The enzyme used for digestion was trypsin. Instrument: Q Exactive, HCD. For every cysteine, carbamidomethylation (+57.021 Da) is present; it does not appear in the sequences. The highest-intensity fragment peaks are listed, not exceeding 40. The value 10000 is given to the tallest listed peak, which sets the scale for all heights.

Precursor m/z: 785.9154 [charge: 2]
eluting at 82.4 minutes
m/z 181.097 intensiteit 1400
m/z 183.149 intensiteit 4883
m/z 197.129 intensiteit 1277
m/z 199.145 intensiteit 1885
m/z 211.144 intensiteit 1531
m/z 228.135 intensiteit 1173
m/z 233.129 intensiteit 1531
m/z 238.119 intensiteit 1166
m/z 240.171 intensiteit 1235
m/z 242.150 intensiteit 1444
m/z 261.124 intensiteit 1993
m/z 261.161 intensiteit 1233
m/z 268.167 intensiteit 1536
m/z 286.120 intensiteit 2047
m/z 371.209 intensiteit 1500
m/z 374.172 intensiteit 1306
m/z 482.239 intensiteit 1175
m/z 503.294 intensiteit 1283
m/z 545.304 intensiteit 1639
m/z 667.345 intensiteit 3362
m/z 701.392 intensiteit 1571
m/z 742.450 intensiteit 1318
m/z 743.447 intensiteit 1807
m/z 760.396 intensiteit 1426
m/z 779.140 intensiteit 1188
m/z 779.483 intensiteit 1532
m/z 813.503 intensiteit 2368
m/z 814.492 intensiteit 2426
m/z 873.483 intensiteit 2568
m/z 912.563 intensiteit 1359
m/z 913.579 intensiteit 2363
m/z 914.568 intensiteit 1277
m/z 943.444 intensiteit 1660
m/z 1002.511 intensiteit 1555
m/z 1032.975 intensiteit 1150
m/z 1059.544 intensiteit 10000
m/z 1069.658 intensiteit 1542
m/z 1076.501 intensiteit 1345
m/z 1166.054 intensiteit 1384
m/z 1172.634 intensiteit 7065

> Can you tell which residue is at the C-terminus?
Arginine (R).

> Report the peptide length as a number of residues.
Residue count: 14.

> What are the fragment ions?
y4 at 503.294, y6 at 760.396, y7 at 873.483, y8 at 1002.511, y9 at 1059.544, y10 at 1172.634, b3 at 286.120, int(GPI) at 268.167

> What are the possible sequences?
MGPILGELQELSQR - very strong, 99%

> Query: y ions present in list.
y4, y6, y7, y8, y9 and y10.